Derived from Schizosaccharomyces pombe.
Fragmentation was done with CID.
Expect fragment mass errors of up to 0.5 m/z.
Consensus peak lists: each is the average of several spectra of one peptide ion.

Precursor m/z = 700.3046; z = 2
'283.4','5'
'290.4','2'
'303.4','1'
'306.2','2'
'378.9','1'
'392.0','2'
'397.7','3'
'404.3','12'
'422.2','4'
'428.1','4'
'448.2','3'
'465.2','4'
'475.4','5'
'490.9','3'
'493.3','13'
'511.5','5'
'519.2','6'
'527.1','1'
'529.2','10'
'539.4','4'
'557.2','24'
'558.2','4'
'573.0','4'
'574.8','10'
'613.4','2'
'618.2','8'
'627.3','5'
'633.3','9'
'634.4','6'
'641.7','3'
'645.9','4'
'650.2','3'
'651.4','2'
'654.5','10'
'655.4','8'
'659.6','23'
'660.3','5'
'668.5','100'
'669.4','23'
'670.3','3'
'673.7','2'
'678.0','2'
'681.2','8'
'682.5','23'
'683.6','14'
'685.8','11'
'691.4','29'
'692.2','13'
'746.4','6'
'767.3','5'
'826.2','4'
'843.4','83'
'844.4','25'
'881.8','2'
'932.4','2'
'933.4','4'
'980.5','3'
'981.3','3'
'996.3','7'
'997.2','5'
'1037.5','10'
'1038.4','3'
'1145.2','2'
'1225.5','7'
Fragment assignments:
- y_3, 404.3
- y_4, 519.2
- y_5, 633.3
- y_6, 746.4
- y_7, 843.4
- y_7++, 422.2
- y_8, 980.5
- y_8++, 490.9
- y_9, 1037.5
- b_5, 557.2
- b_7, 767.3
- b_9, 996.3
- b_11, 1225.5
- a_5, 529.2
- parent-H2O++, 691.4
- b_5 isotope, 558.2
- y_7 isotope, 844.4
- b_9 isotope, 997.2
- y_9 isotope, 1038.4
Rank 1: M(ox)SQGHPLNDNDR (prob. 0.99)
Modified residues: oxidation on M1
Backbone bonds with an ion: 8 of 11
Protein match: Probable gluconokinase (SPAC4G9.12, Q10242)
Residues: 57-68
Species: Schizosaccharomyces pombe